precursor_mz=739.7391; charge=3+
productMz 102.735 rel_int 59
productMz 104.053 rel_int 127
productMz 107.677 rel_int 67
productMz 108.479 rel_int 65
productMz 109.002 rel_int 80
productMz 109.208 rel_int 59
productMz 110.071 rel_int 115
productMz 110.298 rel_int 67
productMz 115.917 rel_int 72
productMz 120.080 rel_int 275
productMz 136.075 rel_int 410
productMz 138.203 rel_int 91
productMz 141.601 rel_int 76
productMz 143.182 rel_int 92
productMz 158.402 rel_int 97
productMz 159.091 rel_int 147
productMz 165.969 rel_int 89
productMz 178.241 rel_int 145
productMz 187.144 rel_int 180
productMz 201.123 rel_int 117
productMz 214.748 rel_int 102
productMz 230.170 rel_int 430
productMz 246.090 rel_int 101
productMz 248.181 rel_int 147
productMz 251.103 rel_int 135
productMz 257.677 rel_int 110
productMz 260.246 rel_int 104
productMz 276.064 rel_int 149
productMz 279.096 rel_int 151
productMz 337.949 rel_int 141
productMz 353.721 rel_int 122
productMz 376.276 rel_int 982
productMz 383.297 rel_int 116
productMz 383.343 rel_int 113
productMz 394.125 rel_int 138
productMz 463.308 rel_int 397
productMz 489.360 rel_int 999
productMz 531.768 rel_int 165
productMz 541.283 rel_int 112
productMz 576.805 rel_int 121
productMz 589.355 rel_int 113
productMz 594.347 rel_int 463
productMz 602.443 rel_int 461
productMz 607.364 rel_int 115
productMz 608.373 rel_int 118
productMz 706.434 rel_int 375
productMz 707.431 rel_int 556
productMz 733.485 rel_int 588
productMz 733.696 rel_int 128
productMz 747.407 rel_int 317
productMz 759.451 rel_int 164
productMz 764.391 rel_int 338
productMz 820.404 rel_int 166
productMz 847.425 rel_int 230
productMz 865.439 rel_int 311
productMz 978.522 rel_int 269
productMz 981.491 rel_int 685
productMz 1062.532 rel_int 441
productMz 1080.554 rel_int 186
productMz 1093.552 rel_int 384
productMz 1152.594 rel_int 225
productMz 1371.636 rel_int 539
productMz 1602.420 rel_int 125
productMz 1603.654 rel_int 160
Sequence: [TMT6plex]-FNSWTLDYDIMLIK[TMT6plex] (prob. 0.99)
PTMs: a TMT 6/10/11-plex tag on the N-terminus and a TMT 6/10/11-plex tag on K14
Intensity explained: 47%
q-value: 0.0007
Neutral mass: 2216.195 Da
Fragment assignments:
104.053 → Imm-M
120.080 → Imm-F
136.075 → Imm-Y
159.091 → Imm-W
230.170 → intact tag
251.103 → internal DY-CO
279.096 → internal DY
376.276 → y1
394.125 → internal DYD
489.360 → y2
602.443 → y3
733.485 → y4
764.391 → b4
847.425 → b5-H2O
865.439 → b5
978.522 → b6
1093.552 → b7
1371.636 → b9

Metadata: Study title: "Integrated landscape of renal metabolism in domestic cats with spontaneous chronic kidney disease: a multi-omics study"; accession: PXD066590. The sample was obtained from Felis catus. Tissue bead-beaten in RIPA, spiked with beta-lactoglobulin, reduced, alkylated, acetone precipitated, trypsin/Lys-C digested, TMT 6-plex labelled, pooled, RP and SCX cleaned; nanoLC-MS/MS on Orbitrap Fusion Lumos, three injections per TMT set. Conditions of this sample: material: kidney medulla. The digesting enzyme was trypsin. MS/MS acquired on Orbitrap Fusion Lumos.